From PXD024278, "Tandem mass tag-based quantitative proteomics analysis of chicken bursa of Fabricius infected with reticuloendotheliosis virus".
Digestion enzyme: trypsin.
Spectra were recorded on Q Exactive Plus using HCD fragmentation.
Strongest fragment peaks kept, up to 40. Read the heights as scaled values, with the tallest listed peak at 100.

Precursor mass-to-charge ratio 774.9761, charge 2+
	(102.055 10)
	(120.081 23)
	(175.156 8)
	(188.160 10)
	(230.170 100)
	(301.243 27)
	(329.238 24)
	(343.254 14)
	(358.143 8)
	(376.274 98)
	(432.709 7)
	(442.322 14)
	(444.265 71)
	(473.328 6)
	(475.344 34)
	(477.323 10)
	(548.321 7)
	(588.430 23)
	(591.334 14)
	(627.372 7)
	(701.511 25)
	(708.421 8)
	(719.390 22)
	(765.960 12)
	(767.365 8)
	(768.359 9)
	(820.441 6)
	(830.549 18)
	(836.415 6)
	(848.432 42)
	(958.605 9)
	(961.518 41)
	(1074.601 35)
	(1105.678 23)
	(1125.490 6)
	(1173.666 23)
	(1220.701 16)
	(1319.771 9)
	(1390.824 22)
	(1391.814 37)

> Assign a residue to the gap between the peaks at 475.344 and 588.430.
A difference of 113.086 is observed; it matches leucine or isoleucine (L/I), residue mass 113.084.

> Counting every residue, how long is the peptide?
Length: 9 residues.

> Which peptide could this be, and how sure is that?
[TMT6plex]-VDFQELLVK[TMT6plex] (confidence 99%)

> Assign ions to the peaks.
| m/z | ion |
|---|---|
| 102.055 | E immonium |
| 120.081 | F immonium |
| 230.170 | whole tag |
| 301.243 | a1 |
| 329.238 | b1 |
| 376.274 | y1 |
| 444.265 | b2 |
| 475.344 | y2 |
| 588.430 | y3 |
| 591.334 | b3 |
| 701.511 | y4 |
| 719.390 | b4 |
| 765.960 | prec-H2O++ |
| 820.441 | a5 |
| 830.549 | y5 |
| 848.432 | b5 |
| 958.605 | y6 |
| 961.518 | b6 |
| 1074.601 | b7 |
| 1105.678 | y7 |
| 1173.666 | b8 |
| 1220.701 | y8 |

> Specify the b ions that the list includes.
b1, b2, b3, b4, b5, b6, b7 and b8.

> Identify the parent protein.
Calcineurin-binding protein cabin-1 (CABIN1, A0A8V1ACV9), residues 412 to 420.

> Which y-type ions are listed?
y1, y2, y3, y4, y5, y6, y7 and y8.